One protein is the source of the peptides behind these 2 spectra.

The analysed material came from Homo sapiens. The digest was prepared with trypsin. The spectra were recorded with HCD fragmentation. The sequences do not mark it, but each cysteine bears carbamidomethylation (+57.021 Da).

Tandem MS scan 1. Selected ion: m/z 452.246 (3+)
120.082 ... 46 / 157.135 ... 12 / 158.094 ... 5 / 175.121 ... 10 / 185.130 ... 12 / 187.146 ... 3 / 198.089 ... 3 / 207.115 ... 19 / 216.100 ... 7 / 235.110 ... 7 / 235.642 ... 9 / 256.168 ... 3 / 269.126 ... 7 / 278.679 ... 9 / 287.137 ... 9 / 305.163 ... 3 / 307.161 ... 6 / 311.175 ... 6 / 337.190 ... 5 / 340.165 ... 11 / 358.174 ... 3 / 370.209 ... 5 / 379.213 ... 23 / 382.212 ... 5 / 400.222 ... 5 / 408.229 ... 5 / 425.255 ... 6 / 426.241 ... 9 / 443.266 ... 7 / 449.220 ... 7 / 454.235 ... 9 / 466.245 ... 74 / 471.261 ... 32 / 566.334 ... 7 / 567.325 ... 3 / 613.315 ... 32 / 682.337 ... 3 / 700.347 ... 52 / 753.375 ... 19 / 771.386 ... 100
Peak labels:
Imm-F: 120.082
a2: 157.135
y1-NH3: 158.094
y1: 175.121
b2: 185.130
internal NT-H2O: 198.089
internal SF-CO: 207.115
internal NT: 216.100
internal SF: 235.110
b3: 256.168
internal ANT-H2O: 269.126
internal ANT: 287.137
y2-NH3: 305.163
y5 2+: 307.161
internal AANT: 358.174
b4: 370.209
y3: 379.213
internal ANTI: 400.222
a5: 443.266
y4-NH3: 449.220
b5-NH3: 454.235
y4: 466.245
b5: 471.261
b6-H2O: 566.334
b6-NH3: 567.325
y5: 613.315
y6-H2O: 682.337
y6: 700.347
y7-H2O: 753.375
y7: 771.386
Potential peptides:
1. LAANTIASFSGFR (0.99)

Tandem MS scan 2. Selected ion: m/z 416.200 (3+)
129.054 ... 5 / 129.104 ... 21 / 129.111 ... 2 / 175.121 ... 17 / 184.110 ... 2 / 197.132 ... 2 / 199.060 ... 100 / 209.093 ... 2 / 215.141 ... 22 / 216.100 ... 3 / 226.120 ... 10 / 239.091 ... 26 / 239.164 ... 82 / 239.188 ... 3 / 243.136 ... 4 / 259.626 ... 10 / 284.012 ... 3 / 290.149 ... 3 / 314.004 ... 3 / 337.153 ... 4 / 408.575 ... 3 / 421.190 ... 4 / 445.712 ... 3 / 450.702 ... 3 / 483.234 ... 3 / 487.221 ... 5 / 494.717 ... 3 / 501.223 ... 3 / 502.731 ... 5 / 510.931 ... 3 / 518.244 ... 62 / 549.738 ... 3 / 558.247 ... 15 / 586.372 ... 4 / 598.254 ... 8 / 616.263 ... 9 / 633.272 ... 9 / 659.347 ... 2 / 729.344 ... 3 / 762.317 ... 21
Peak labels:
y1: 175.121
a2: 215.141
b2: 243.136
y4 2+: 259.626
y2: 290.149
y3: 421.190
y7 2+: 445.712
internal NKED: 487.221
y8 2+: 502.731
y4: 518.244
y9-H2O 2+: 558.247
y5: 633.272
b6: 729.344
y6: 762.317
Potential peptides:
1. LENKEDPMDR (0.99)

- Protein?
  Transmembrane protein 200A (TMEM200A, Q86VY9).

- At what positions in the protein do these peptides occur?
  LAANTIASFSGFR (205-217), LENKEDPMDR (433-442).

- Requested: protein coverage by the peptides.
  Covered: 23 of 491 residues = 5%.